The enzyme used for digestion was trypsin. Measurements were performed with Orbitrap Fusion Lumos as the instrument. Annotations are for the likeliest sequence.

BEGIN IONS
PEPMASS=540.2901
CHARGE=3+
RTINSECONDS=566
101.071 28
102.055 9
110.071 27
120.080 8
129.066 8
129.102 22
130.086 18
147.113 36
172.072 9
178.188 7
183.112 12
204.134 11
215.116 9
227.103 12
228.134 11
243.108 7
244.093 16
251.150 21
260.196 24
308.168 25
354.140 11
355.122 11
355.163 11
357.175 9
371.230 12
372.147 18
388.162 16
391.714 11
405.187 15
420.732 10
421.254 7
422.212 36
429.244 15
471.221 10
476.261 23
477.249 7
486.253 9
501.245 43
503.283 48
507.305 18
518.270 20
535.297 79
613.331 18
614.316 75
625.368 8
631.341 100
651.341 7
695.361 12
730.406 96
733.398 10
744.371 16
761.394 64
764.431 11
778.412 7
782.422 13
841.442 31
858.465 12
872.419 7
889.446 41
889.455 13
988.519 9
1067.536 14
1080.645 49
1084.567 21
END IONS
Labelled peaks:
631.341 y5
730.406 y6
535.297 b5
614.316 y5-NH3
761.394 b7
503.283 y4
147.113 y1
422.212 b4
841.442 y7-NH3
101.071 imm Q
110.071 imm H
308.168 b6-NH3(2+)
260.196 y2
129.102 y1-H2O
1084.567 y9
251.150 LH internal
518.270 b5-NH3
613.331 y5-H2O
507.305 a5
130.086 y1-NH3
244.093 NE internal
744.371 b7-NH3
405.187 b4-NH3
1067.536 y9-NH3
889.455 b8
371.230 y3-H2O
858.465 y7
227.103 PE internal
228.134 QV internal
355.163 PEQ internal
471.221 VQNE internal
733.398 a7
420.732 y7-H2O(2+)
357.175 EQV internal
172.072 b2
988.519 b9
486.253 y4-NH3
102.055 imm E
421.254 GLHL internal
243.108 QN internal
872.419 b8-NH3
Interpretation: NGLHLPEQVQNEIK (high, 99%)
PTMs: none; Precursor mass error: +0.6 ppm; Share of listed intensity explained: 74%; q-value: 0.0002; Measured neutral mass: 1617.848 Da; Stretches of unproven order: N1-G2, L3-H4, P6-E7, N11-E12